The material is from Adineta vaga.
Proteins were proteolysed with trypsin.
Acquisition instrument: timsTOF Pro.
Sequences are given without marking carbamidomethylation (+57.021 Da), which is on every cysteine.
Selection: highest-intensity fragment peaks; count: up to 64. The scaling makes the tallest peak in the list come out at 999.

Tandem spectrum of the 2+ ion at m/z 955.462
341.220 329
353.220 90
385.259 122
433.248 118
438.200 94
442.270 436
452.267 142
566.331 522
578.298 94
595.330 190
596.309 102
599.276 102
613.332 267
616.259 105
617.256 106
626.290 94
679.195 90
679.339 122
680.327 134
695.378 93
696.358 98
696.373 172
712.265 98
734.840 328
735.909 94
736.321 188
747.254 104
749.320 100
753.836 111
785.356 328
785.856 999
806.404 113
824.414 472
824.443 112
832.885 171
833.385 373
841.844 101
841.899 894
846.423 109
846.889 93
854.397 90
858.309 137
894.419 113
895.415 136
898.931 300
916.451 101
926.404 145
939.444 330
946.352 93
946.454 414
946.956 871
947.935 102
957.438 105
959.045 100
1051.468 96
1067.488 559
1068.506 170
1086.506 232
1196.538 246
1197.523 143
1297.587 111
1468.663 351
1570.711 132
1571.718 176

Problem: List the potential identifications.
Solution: NLLTGNTEQDEEYQKK
Assignment confidence: firm
Runners-up: none found

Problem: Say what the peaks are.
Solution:
566.331,y4
695.378,y5
824.414,y6
939.444,y7
1067.488,y8
1196.538,y9
1297.587,y10
1468.663,y12
734.840,y12 2+
785.356,y13 2+
841.899,y14 2+
341.220,b3
442.270,b4
613.332,b6
1086.506,b10
385.259,y3-H2O
806.404,y6-H2O
832.885,y14-H2O 2+
833.385,y14-NH3 2+
595.330,b6-H2O
596.309,b6-NH3
696.373,b7-H2O
1068.506,b10-H2O
1197.523,b11-H2O
946.454,precursor-H2O 2+
946.956,precursor-NH3 2+

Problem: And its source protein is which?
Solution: Cleft lip and palate associated transmembrane protein (B2ZF91), residues 206 to 221; number of other genes with the same peptide: 9.

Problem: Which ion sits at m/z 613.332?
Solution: For m/z 613.332, the assignment is b6: the first 6 residues (NLLTGN), charge 1+.